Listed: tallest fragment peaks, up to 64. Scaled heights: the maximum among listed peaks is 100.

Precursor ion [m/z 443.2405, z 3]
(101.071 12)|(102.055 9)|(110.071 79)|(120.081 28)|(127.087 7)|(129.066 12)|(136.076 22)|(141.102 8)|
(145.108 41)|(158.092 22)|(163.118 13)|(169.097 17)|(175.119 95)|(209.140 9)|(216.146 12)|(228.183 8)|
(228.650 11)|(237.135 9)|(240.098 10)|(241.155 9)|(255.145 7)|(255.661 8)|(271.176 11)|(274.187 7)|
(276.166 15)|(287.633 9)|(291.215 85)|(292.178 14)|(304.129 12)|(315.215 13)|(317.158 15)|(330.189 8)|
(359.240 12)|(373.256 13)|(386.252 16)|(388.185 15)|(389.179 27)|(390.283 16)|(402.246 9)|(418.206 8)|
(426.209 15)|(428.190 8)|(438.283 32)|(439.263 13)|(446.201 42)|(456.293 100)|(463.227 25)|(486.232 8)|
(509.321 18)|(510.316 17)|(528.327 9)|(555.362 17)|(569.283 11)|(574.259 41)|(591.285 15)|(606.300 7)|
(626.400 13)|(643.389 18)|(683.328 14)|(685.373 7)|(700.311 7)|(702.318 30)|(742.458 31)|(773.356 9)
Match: [+144.1021]-N[+0.9840]GEQQAVPALR
Est. probability: 95%
PTMs: an iTRAQ 4-plex tag on the N-terminus and deamidation on N1; Monoisotopic mass: 1326.7014 Da; Mass error: -1.3 ppm; Matched intensity: 43%; Backbone bonds with an ion: 8 of 10; From protein: Protein disulfide-isomerase A5 (Pdia5, Q921X9); Taxon: Mus musculus; Observed mass: 1326.700 Da
Fragment ions:
m/z 101.071: imm. Q
m/z 102.055: imm. E
m/z 145.108: tag ion
m/z 158.092: y1-NH3
m/z 175.119: y1
m/z 228.650: y4 2+
m/z 271.176: y2-NH3
m/z 317.158: b2
m/z 359.240: y3
m/z 418.206: a3
m/z 428.190: b3-H2O
m/z 438.283: y4-H2O
m/z 439.263: y4-NH3
m/z 446.201: b3
m/z 456.293: y4
m/z 555.362: y5
m/z 574.259: b4
m/z 626.400: y6
m/z 702.318: b5
m/z 773.356: b6

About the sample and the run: The sample under study is from Mus musculus. Recorded for this sample: material: sperm; itraq mix: Cmtm4 knockout and wild type. Digestion: trypsin. Spectra from Q Exactive.